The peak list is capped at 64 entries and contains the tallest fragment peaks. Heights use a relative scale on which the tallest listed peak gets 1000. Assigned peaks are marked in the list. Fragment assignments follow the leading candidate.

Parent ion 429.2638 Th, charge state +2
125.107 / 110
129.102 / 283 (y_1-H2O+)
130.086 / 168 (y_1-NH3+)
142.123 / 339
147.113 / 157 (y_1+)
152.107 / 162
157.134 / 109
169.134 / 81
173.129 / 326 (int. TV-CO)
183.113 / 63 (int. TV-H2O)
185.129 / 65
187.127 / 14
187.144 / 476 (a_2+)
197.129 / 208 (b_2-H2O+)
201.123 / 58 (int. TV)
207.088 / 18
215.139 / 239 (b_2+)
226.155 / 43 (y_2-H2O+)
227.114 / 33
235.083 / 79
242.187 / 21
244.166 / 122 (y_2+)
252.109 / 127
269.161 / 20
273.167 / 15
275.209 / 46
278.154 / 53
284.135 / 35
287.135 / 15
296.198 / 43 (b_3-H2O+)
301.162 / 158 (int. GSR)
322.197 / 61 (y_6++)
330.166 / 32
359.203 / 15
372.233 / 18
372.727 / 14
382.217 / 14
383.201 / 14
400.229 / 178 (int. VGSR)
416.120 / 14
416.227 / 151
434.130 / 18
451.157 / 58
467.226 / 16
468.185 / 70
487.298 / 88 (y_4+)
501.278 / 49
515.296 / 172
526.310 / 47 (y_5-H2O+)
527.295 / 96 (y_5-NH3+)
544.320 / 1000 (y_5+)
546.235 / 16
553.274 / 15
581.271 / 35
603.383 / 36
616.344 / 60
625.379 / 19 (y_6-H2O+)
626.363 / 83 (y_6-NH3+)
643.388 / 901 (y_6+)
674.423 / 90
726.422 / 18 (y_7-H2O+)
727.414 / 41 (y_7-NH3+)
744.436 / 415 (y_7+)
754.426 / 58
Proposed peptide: LTVGSRPK - very strong, 99%
PTMs: none; Molecular formula: C37H68N12O11; Calculated monoisotopic mass: 856.5131 Da; Bond coverage: 6 of 7; Residues whose order the peaks leave open: S5-R6

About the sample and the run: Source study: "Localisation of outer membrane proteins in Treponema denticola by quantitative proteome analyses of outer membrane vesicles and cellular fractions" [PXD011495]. The sample was taken from Treponema denticola ATCC 35405. Recorded for this sample: strain: ATCC 35405. Peptides were generated by digestion with trypsin. The mass spectrometer used was Q Exactive, with HCD as the fragmentation method.